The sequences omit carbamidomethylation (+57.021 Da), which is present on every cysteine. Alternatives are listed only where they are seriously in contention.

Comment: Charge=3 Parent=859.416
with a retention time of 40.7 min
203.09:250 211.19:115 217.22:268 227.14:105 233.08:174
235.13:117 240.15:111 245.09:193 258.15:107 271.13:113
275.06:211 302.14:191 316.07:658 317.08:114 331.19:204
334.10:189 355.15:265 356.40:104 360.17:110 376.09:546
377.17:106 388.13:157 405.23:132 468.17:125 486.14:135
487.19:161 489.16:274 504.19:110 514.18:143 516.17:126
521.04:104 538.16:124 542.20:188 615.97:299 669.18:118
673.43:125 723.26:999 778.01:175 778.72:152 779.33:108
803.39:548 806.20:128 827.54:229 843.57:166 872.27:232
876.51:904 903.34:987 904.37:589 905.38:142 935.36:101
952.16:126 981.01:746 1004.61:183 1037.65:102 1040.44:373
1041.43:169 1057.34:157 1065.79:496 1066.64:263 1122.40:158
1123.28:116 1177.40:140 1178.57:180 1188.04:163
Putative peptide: TTMLGLGCGLQPGLHHPHMTFDR
How sure: near certain, 99%
PTMs: only the fixed ones; Molecular formula: C111H174N34O31S3; Theoretical neutral mass: 2575.2246 Da; Share of listed intensity explained: 39%; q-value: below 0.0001
Peaks accounted for:
203.09:250(b2) 211.19:115(?) 217.22:268(?) 227.14:105(?) 233.08:174(?)
235.13:117(?) 240.15:111(?) 245.09:193(?) 258.15:107(?) 271.13:113(?)
275.06:211(?) 302.14:191(?) 316.07:658(b3-H2O) 317.08:114(?) 331.19:204(?)
334.10:189(b3) 355.15:265(?) 356.40:104(?) 360.17:110(?) 376.09:546(?)
377.17:106(?) 388.13:157(?) 405.23:132(?) 468.17:125(?) 486.14:135(?)
487.19:161(?) 489.16:274(?) 504.19:110(b5) 514.18:143(?) 516.17:126(?)
521.04:104(?) 538.16:124(y4) 542.20:188(?) 615.97:299(?) 669.18:118(y5)
673.43:125(?) 723.26:999(y12^2) 778.01:175(?) 778.72:152(?) 779.33:108(?)
803.39:548(?) 806.20:128(y6) 827.54:229(?) 843.57:166(y14^2) 872.27:232(?)
876.51:904(?) 903.34:987(y7) 904.37:589(y7+i) 905.38:142(?) 935.36:101(?)
952.16:126(y16^2) 981.01:746(?) 1004.61:183(b10) 1037.65:102(?) 1040.44:373(y8)
1041.43:169(y8+i) 1057.34:157(?) 1065.79:496(y19^2) 1066.64:263(?) 1122.40:158(?)
1123.28:116(?) 1177.40:140(y9) 1178.57:180(?) 1188.04:163(y21^2)

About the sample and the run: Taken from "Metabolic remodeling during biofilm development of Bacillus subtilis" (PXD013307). Sample from Bacillus subtilis subsp. subtilis NCIB 3610 = ATCC 6051 = DSM 10. The sample: strain: NCIB 3610; material: pellicle biofilm cells; time: 32 h. Enzyme: trypsin. Method used for fragmentation: HCD. Expect fragment mass errors of up to 0.5 m/z.